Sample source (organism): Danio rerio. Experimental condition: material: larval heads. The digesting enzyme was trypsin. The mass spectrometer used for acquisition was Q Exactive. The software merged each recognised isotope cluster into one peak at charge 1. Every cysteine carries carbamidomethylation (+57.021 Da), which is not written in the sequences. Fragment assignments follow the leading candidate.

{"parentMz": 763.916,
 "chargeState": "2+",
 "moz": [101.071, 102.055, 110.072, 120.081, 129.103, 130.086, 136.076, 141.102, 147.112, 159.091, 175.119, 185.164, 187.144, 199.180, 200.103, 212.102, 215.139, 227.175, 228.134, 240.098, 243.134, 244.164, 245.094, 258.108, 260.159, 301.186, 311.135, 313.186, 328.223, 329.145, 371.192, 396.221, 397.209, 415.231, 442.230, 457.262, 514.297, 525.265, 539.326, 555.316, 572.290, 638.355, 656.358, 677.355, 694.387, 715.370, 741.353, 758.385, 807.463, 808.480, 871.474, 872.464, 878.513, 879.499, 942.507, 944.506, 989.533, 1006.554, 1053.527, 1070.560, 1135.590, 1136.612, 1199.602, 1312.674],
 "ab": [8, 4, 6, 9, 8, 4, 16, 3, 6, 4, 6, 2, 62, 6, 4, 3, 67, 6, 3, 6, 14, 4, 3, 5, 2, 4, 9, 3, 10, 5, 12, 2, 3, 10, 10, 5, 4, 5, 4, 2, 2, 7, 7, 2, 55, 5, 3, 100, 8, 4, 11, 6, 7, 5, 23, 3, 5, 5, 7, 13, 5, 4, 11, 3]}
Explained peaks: 147.11 (y1), 244.16 (y2), 301.19 (y3), 415.23 (y4), 514.30 (y5), 758.39 (y7), 871.47 (y8), 942.51 (y9), 1070.56 (y10), 1199.60 (y11), 1312.67 (y12), 215.14 (b2), 328.22 (b3), 457.26 (b4), 656.36 (b6), 129.10 (y1-H2O), 130.09 (y1-NH3), 694.39 (y7-CH4SO), 741.35 (y7-NH3), 878.51 (y9-CH4SO), 1053.53 (y10-NH3), 638.36 (b6-H2O), 187.14 (a2), 199.18 (internal II-CO), 200.10 (internal QA), 227.18 (internal II), 240.10 (internal EQ-H2O), 243.13 (internal IE), 245.09 (internal PM(+15.99)), 258.11 (internal EQ), 311.14 (internal EQA-H2O), 313.19 (internal QAL), 329.15 (internal EQA), 371.19 (internal IEQ), 442.23 (internal IEQA), 101.07 (immonium Q), 102.06 (immonium E)
Call: TIIEQALPM(+15.99)VNGPK
Conf.: likely, 70%
Alternatives: TIIEQALP(+15.99)MVNGPK [long shot, 30%]
Too few site-determining ions to place the modification firmly.
Protein: Vitellogenin 2 (vtg2, Q1MTC4)